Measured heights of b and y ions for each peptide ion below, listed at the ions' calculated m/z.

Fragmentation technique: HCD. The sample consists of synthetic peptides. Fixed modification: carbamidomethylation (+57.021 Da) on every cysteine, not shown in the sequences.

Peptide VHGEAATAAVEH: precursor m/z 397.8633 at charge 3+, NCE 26
  156.077, 79 "y1"
  228.116, 6 "y4++"
  237.135, 35 "b2"
  263.635, 11 "y5++"
  283.140, 8 "b6++"
  285.119, 44 "y2"
  314.158, 7 "y6++"
  333.664, 8 "b7++"
  384.188, 55 "y3"
  423.199, 13 "b4"
  455.225, 100 "y4"
  494.236, 49 "b5"
  526.262, 61 "y5"
  565.273, 73 "b6"
  627.310, 21 "y6"
  666.321, 20 "b7"
  737.358, 7 "b8"

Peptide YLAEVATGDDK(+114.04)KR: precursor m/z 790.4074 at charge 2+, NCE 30
  175.119, 9 "y1"
  277.155, 38 "b2"
  348.192, 21 "b3"
  477.234, 27 "b4"
  502.760, 15 "y8++"
  545.352, 15 "y3"
  552.294, 11 "y9++"
  576.303, 8 "b5"
  616.815, 17 "y10++"
  647.340, 5 "b6"
  652.334, 61 "y11++"
  660.379, 20 "y4"
  708.876, 15 "y12++"
  775.406, 8 "y5"
  832.427, 37 "y6"
  933.475, 54 "y7"
  1004.512, 100 "y8"
  1103.580, 37 "y9"
  1232.623, 20 "y10"
  1303.660, 35 "y11"

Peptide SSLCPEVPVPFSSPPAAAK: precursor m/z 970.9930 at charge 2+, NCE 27
  288.155, 4 "b3"
  448.186, 10 "b4"
  486.761, 3 "y10++"
  554.330, 17 "y6"
  584.822, 1 "y12++"
  641.362, 4 "y7"
  674.281, 5 "b6"
  728.394, 1 "y8"
  747.404, 16 "y15++"
  773.350, 12 "b7"
  827.419, 7 "y16++"
  870.403, 1 "b8"
  969.471, 5 "b9"
  972.515, 34 "y10"
  1071.583, 2 "y11"
  1168.636, 100 "y12"
  1267.704, 7 "y13"
  1396.747, 1 "y14"
  1493.800, 41 "y15"

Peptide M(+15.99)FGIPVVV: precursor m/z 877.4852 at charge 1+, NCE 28
  217.155, 12 "y2"
  295.111, 46 "b2"
  316.223, 1 "y3"
  352.133, 45 "b3"
  413.276, 100 "y4"
  465.217, 36 "b4"
  526.360, 2 "y5"
  562.269, 2 "b5"
  661.338, 11 "b6"
  760.406, 9 "b7"